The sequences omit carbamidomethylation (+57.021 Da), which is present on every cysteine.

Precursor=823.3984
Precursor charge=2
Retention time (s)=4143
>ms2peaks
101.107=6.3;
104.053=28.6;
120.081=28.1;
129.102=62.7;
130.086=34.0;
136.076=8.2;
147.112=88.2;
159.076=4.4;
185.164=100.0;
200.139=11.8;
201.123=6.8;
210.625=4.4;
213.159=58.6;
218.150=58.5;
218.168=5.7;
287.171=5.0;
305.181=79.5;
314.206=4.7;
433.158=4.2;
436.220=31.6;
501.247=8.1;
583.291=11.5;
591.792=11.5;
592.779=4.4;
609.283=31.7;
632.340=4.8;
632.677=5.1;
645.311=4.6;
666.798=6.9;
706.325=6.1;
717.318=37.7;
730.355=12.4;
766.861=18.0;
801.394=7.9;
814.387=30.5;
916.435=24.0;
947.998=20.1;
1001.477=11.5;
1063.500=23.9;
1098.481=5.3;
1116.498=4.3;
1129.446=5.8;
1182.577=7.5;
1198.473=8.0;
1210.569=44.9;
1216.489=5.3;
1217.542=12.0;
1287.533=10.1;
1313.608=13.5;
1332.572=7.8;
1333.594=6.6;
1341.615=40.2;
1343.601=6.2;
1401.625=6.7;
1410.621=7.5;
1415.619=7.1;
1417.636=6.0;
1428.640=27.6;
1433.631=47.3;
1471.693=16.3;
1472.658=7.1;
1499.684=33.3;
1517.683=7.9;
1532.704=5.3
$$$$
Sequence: IVTDTDRDFFMSAK - 99%
Precursor error: +0.3 ppm | Protein: ATP-dependent Clp protease proteolytic subunit (AXG93_1603s1010, A0A176VUW5) | Organism: Marchantia polymorpha
Peak labels:
m/z 101.107: Imm-K
m/z 104.053: Imm-M
m/z 120.081: Imm-F
m/z 129.102: y1-H2O
m/z 130.086: y1-NH3
m/z 147.112: y1
m/z 159.076: int SA
m/z 185.164: a2
m/z 200.139: y2-H2O
m/z 201.123: y2-NH3
m/z 213.159: b2
m/z 218.150: y2
m/z 287.171: y3-H2O
m/z 305.181: y3
m/z 314.206: b3
m/z 433.158: int TDTD
m/z 436.220: y4
m/z 501.247: y8²⁺
m/z 583.291: y5
m/z 609.283: y10²⁺
m/z 645.311: b6
m/z 666.798: y11²⁺
m/z 717.318: y12²⁺
m/z 730.355: y6
m/z 766.861: y13²⁺
m/z 801.394: b7
m/z 814.387: parent-H2O²⁺
m/z 916.435: b8
m/z 1001.477: y8
m/z 1063.500: b9
m/z 1116.498: y9
m/z 1182.577: a10
m/z 1210.569: b10
m/z 1217.542: y10
m/z 1313.608: a11
m/z 1332.572: y11
m/z 1341.615: b11
m/z 1410.621: b12-H2O
m/z 1415.619: y12-H2O
m/z 1428.640: b12
m/z 1433.631: y12
m/z 1471.693: a13
m/z 1499.684: b13
m/z 1532.704: y13

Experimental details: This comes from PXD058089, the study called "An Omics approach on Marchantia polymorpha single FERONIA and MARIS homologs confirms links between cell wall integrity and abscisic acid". Taxon: Marchantia polymorpha. The study compares Marchantia polymorpha knock-down mutants of the FERONIA homolog (Mpfer-1) and the MARIS homolog (Mpmri-1) with wild-type Tak-1 and Tak-2 by transcriptomics and proteomics. It asks how these cell wall integrity components regulate defense and abscisic acid responses. Conditions of this sample: run type: fraction series; material: thallus with rhizoids; pooled conditions: Tak-1, Tak-2, Mpfer-1, Mpmri-1; extract: strong cation exchange fractionation; fraction: SCX fraction 8. Digested with trypsin. Acquisition: HCD on Q Exactive Plus.